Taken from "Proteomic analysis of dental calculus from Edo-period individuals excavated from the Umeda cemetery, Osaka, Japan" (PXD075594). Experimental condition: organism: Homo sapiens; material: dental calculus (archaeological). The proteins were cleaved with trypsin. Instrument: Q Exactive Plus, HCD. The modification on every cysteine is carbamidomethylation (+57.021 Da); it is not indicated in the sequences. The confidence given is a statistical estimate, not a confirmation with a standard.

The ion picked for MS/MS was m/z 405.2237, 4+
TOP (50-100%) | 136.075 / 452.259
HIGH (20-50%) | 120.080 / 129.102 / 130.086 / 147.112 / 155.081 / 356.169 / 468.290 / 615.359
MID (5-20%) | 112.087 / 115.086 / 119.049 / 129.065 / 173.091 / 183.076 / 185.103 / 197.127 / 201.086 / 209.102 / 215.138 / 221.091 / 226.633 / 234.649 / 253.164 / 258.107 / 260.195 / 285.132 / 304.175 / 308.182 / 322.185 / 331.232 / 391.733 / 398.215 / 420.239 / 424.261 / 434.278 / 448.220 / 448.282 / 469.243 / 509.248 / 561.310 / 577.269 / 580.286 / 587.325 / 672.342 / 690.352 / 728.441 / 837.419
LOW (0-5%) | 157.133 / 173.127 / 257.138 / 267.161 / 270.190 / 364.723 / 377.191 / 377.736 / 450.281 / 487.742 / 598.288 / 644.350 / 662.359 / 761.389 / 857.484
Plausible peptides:
1. EALRYGAEIFHALK (0.99)
Modified residues: none | Elemental formula: C75H116N20O20 | Precursor error: -1.1 ppm | Bonds covered: 9 of 13 | Order not fixed by the main ion series: E1-A2, L3-G6
Ions assigned: 136.075 [Imm-Y], 452.259 [b(4)-H2O], 120.080 [Imm-F], 147.112 [y(1)], 615.359 [y(5)], 129.102 [y(1)-H2O], 130.086 [y(1)-NH3], 356.169 [int. FHA], 468.290 [y(4)], 690.352 [b(6)], 331.232 [y(3)], 209.102 [int. HA], 285.132 [int. FH], 672.342 [b(6)-H2O], 173.091 [a(2)], 420.239 [y(7)-H2O 2+], 728.441 [y(6)], 129.065 [int. GA], 260.195 [y(2)], 112.087 [Imm-R-NH3], 201.086 [b(2)], 308.182 [y(5) 2+], 183.076 [b(2)-H2O], 398.215 [int. IFH], 226.633 [b(4)-H2O 2+], 322.185 [int. HAL], 221.091 [int. YG], 258.107 [int. GAE], 234.649 [y(4) 2+], 761.389 [b(7)], 857.484 [y(7)], 662.359 [a(6)], 364.723 [y(6) 2+], 377.191 [int. RYG], 257.138 [int. FH-CO], 450.281 [y(4)-H2O], 270.190 [int. LR]